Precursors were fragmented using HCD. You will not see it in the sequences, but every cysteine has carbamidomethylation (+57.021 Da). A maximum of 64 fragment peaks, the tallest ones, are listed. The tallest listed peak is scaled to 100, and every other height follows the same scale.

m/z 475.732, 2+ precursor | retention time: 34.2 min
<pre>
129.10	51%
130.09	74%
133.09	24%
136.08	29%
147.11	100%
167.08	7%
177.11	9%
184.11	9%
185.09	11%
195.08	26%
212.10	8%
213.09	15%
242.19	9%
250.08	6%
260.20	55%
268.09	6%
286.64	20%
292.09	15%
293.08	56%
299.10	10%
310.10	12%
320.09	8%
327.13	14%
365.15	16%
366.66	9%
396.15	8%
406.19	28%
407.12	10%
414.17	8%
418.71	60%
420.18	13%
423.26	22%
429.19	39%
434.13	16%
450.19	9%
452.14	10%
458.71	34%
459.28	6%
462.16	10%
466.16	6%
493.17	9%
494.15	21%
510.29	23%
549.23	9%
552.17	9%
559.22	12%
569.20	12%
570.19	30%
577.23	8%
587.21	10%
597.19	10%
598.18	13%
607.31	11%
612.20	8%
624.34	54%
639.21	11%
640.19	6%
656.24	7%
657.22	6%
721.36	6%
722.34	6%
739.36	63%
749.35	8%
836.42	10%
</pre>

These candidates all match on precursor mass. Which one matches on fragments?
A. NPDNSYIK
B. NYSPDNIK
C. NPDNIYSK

NPDNSYIK, labeled A. Compare the matched b and y ions: 10 for A, 6 for B and 8 for C.

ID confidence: confident
Annotated peaks: 129.10 [y1-H2O]; 130.09 [y1-NH3]; 136.08 [immonium Y]; 147.11 [y1]; 184.11 [a2]; 185.09 [int(PD-CO)]; 195.08 [b2-NH3]; 212.10 [b2]; 213.09 [int(PD)]; 242.19 [y2-H2O]; 260.20 [y2]; 310.10 [b3-NH3]; 327.13 [b3]; 365.15 [int(NSY)]; 414.17 [int(PDNS)]; 418.71 [y7++]; 423.26 [y3]; 510.29 [y4]; 577.23 [int(PDNSY)]; 607.31 [y5-NH3]; 624.34 [y5]; 721.36 [y6-H2O]; 722.34 [y6-NH3]; 739.36 [y6]; 836.42 [y7]